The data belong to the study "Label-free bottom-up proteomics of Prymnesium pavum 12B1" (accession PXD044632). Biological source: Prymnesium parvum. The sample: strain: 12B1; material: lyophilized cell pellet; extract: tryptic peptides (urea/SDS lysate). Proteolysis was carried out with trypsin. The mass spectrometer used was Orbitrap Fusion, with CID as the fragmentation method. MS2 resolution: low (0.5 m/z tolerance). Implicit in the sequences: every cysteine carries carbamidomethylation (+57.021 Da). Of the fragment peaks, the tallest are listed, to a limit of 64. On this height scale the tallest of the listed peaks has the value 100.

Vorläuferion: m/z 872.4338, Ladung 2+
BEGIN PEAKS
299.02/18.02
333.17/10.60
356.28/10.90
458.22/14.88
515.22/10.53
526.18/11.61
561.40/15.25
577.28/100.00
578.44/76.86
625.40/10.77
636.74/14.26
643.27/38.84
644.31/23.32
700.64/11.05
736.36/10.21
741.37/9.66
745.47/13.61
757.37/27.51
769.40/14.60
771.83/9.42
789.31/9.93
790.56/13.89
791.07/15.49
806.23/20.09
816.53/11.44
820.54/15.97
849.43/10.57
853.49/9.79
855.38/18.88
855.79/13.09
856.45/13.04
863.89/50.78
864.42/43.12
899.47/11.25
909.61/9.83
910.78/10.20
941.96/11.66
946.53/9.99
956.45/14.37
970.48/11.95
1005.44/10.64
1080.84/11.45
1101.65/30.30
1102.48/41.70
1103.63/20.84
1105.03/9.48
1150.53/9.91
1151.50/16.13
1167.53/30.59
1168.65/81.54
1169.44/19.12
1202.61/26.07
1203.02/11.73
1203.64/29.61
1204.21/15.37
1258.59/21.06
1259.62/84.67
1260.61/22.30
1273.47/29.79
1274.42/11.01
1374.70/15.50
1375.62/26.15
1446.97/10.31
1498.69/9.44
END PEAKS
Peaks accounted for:
333.17  y2 +WK
577.28  y4 +PF
1101.65  y9
1202.61  y10 +T
1374.70  y12 +GD
299.02  b3 +NAL
643.27  b7
1167.53  b12
1150.53  b12-NH3
863.89  parent-H2O^2
864.42  parent-NH3^2
Interpretation: NALAGDTPADQIPFWK (prob. 0.90)
Mods: none
Molecular formula: C80H118N20O24
Theoretical neutral mass: 1742.8628 Da
Precursor mass error: -5.6 ppm
Explained intensity: 27%
Bond coverage: 6 of 15
From protein: Uncharacterized protein (AB1Y20_014989, A0AB34JZE3)
Order not fixed by the main ion series: N1-L3, G5-D6, P8-I12, P13-F14, W15-K16